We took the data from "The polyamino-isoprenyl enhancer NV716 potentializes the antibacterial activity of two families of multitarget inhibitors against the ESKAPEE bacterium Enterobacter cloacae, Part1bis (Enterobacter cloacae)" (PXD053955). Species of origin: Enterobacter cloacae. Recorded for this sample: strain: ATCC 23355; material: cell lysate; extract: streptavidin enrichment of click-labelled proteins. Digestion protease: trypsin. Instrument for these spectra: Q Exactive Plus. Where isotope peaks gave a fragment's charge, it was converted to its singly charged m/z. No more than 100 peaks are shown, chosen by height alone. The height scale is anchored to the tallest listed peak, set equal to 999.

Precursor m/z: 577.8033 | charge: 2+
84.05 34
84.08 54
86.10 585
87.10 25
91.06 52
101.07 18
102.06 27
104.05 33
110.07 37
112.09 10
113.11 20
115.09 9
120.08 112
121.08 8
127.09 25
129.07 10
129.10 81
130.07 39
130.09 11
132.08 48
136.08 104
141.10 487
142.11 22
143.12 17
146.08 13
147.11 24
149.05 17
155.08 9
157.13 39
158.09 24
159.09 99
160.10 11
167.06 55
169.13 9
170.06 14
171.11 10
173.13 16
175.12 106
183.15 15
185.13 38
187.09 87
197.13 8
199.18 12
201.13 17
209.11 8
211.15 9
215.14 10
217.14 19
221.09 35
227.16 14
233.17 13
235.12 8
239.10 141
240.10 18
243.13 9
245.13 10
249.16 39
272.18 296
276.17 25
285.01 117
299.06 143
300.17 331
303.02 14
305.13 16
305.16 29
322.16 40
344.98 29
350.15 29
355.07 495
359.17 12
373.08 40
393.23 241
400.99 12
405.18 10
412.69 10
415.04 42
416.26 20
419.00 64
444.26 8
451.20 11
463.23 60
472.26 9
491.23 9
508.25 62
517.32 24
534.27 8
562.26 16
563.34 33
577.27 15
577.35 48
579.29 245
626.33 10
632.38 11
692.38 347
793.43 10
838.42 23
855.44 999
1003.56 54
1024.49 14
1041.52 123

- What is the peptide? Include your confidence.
  IWYIADAFR (99%)

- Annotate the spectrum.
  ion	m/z
imm. L/I	86.10
imm. L/I isotope	87.10
imm. R-NH3	112.09
imm. F	120.08
imm. F isotope	121.08
imm. Y	136.08
int(IA-CO)	157.13
y1-NH3	158.09
imm. W	159.09
imm. W isotope	160.10
y1	175.12
int(IA)	185.13
a2	272.18
b2	300.17
y2-NH3	305.16
int(WY-CO)	322.16
int(WY)	350.15
y3	393.23
int(ADAF)	405.18
b3	463.23
y4-NH3	491.23
y4	508.25
y6	692.38
y7-NH3	838.42
y7	855.44
y8-NH3	1024.49
y8	1041.52